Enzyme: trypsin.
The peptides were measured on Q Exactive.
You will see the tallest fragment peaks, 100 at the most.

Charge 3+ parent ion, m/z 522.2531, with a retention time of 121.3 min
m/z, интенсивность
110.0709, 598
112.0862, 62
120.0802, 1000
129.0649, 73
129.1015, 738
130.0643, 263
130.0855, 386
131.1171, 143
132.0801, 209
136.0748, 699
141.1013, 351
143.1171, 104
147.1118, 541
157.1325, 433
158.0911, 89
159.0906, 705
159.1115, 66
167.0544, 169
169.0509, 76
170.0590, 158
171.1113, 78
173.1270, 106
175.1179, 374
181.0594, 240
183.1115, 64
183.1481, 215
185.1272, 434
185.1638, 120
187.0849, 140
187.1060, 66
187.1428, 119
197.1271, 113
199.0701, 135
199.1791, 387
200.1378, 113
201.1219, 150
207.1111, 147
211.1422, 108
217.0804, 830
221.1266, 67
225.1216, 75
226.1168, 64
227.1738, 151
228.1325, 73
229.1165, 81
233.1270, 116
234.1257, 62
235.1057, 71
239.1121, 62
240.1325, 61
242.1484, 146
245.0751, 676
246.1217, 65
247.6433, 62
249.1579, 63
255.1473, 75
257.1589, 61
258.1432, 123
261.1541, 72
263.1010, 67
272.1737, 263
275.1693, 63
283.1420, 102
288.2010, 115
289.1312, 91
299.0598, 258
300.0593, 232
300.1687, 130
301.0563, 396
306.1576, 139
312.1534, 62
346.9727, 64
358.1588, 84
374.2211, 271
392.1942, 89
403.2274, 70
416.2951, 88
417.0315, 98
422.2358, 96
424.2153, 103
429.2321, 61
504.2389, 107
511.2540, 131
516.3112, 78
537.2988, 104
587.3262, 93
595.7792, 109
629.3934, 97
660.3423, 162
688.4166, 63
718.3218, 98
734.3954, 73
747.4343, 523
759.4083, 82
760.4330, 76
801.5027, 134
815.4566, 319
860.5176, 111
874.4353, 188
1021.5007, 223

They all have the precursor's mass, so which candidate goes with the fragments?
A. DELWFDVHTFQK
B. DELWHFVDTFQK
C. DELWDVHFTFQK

Choice A, DELWFDVHTFQK.

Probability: 99%
Ion assignments: imm H (110.07); imm F (120.08); y1-H2O (129.10); y1-NH3 (130.09); y1 (147.11); imm W (159.09); a2 (217.08); b2 (245.08); y2-H2O (257.16); y2-NH3 (258.14); y2 (275.17); b3 (358.16); y3 (422.24); y8²⁺ (511.25); y9-NH3²⁺ (595.78); y5 (660.34); y6 (759.41); y7 (874.44); y8 (1021.50)